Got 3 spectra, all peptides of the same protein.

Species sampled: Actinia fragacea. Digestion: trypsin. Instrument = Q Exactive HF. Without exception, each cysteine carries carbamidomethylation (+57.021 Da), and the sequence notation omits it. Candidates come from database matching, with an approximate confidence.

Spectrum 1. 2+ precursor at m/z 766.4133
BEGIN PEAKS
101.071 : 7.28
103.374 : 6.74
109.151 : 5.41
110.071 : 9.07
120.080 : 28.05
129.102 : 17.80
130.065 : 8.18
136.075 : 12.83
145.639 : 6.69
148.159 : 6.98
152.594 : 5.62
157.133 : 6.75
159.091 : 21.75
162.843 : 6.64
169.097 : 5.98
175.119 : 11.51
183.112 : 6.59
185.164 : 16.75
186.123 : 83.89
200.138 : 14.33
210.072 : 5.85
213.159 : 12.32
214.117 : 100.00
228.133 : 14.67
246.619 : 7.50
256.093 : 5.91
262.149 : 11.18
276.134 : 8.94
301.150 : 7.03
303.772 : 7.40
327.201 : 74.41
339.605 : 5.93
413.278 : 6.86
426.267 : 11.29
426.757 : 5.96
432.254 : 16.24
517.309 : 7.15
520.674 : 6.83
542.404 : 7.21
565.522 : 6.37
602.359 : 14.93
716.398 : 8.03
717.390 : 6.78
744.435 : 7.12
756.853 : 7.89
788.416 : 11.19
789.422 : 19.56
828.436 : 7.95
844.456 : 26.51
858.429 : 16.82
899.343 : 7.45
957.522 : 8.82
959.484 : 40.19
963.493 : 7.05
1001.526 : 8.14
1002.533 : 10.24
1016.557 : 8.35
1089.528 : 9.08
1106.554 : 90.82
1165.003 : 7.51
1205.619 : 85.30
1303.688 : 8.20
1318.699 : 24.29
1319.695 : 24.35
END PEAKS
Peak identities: y1 = 175.119, y2 = 262.149, y4 = 432.254, y6 = 602.359, y7 = 716.398, y8 = 844.456, y9 = 959.484, y10 = 1106.554, y11 = 1205.619, y12 = 1318.699, b2 = 214.117, b3 = 327.201, b4 = 426.267, y10-NH3 = 1089.528, a2 = 186.123, internal VI-CO = 185.164, internal VI = 213.159, internal GIG = 228.133, Q immonium = 101.071, F immonium = 120.080, y12 isotope = 1319.695
Hits:
1. NVIVFDQNGIGISR (confidence 0.99)

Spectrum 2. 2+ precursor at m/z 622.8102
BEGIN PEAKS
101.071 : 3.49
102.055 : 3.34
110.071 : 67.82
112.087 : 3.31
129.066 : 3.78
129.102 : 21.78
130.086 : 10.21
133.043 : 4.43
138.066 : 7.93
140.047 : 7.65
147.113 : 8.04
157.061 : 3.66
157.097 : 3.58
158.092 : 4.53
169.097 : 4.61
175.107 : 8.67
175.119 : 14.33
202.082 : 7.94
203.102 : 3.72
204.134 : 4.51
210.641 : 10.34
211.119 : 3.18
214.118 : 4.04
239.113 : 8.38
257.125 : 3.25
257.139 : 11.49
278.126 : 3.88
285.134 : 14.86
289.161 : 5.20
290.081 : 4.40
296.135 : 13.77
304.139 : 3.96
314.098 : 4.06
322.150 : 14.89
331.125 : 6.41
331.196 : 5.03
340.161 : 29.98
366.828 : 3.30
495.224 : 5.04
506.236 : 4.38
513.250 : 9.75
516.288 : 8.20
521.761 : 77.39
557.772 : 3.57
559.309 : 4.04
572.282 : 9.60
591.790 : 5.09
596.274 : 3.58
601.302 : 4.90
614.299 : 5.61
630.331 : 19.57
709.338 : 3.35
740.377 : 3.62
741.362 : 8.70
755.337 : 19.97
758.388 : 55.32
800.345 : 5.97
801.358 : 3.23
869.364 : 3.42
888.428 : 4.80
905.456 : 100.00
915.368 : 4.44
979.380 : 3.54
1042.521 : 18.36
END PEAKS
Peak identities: y1 = 175.119, y2 = 289.161, y4 = 516.288, y5 = 630.331, y6 = 758.388, y7 = 905.456, y8 = 1042.521, y8^2+ = 521.761, y9^2+ = 572.282, b2 = 203.102, b3 = 340.161, y1-NH3 = 158.092, y6-NH3 = 741.362, y7-NH3 = 888.428, y8-NH3^2+ = 513.250, b3-H2O = 322.150, a2 = 175.107, p-NH3^2+ = 614.299, internal TH-CO = 211.119, internal TH = 239.113, internal HF-CO = 257.139, internal HF = 285.134, Q immonium = 101.071, H immonium = 110.071, R-NH3 immonium = 112.087
Hits:
1. TTHFQNNLNR (confidence 0.99)

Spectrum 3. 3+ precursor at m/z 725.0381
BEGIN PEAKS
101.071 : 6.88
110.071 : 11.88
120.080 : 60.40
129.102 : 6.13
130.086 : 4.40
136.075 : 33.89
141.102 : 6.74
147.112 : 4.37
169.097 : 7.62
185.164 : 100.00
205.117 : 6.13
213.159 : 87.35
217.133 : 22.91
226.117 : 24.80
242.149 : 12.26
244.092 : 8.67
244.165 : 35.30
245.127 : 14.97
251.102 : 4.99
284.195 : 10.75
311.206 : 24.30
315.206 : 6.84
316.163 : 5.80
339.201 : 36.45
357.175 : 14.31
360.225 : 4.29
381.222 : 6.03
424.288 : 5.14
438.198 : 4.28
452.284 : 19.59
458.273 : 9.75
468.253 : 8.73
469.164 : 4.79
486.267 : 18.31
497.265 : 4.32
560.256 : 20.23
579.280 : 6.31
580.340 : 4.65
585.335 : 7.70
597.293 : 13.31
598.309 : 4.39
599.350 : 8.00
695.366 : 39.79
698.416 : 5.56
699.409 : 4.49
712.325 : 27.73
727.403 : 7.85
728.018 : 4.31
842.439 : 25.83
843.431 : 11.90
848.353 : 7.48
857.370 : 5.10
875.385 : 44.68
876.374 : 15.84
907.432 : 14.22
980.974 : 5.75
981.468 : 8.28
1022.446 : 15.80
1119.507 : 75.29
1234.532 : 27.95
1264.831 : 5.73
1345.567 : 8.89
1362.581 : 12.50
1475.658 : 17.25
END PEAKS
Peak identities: y1 = 147.112, y2 = 244.165, y3 = 381.222, y4 = 468.253, y5 = 597.293, y6 = 712.325, y7 = 875.385, y7^2+ = 438.198, y8 = 1022.446, y9 = 1119.507, y9^2+ = 560.256, y10 = 1234.532, y11 = 1362.581, y12 = 1475.658, y16^2+ = 907.432, y17^2+ = 980.974, b2 = 213.159, b3 = 360.225, b6 = 585.335, b7 = 698.416, y1-H2O = 129.102, y1-NH3 = 130.086, y4-NH3^2+ = 226.117, y5-H2O = 579.280, y7-H2O = 857.370, y11-NH3 = 1345.567, a2 = 185.164, internal PA-CO = 141.102, internal PA = 169.097, internal FP-CO = 217.133, internal LQ = 242.149, internal QD = 244.092, internal FP = 245.127, internal GIL = 284.195, internal FPA = 316.163, internal PAGI = 339.201, internal LQD = 357.175, internal PAGIL = 452.284, internal DESH = 469.164, internal PAGILQ = 580.340, Q immonium = 101.071, H immonium = 110.071, F immonium = 120.080, Y immonium = 136.075, y17^2+ isotope = 981.468
Hits:
1. IVFPAGILQDPFYDESHPK (confidence 0.99)

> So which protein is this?
Endothelin-converting enzyme homolog isoform X1 (LOC116305239, A0A6P8IYD3, Actinia tenebrosa).

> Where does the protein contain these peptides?
NVIVFDQNGIGISR (267-280), TTHFQNNLNR (545-554), IVFPAGILQDPFYDESHPK (593-611).

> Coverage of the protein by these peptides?
Of the 788 residues in the protein, the peptides cover 43, or 5%.